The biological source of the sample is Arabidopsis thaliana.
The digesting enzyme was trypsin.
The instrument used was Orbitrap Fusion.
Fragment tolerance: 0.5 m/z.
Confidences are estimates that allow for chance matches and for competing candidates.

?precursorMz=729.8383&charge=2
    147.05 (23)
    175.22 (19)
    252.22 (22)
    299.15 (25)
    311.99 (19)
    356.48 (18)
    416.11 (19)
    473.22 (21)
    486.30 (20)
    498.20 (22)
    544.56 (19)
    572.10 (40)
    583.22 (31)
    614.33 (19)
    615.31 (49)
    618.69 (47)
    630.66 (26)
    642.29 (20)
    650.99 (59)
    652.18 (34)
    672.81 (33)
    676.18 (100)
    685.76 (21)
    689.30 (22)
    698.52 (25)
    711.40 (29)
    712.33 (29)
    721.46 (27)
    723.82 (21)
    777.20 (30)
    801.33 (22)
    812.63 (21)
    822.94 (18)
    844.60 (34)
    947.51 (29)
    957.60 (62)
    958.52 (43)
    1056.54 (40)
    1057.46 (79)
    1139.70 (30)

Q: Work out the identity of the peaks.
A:
957.60	y7
650.99	y10++
615.31	y4 or b6
1056.54	y8
844.60	y6 or b8
712.33	b7-H2O or y5-NH3
711.40	y5-H2O
175.22	y1

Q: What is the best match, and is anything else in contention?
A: GTPM[+15.9949]VLDNNYYR [99%]

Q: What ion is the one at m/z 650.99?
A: The identity of the m/z 650.99 peak is y10++: the last 10 residues (PMVLDNNYYR), charge 2+.

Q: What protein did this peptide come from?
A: Peroxidase 42 (PER42, Q9SB81), residues 249 to 260 (not unique: other genes encoding it, 1).

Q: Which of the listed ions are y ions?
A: y1, y7, y8 and y10.

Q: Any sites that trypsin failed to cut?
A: No, none.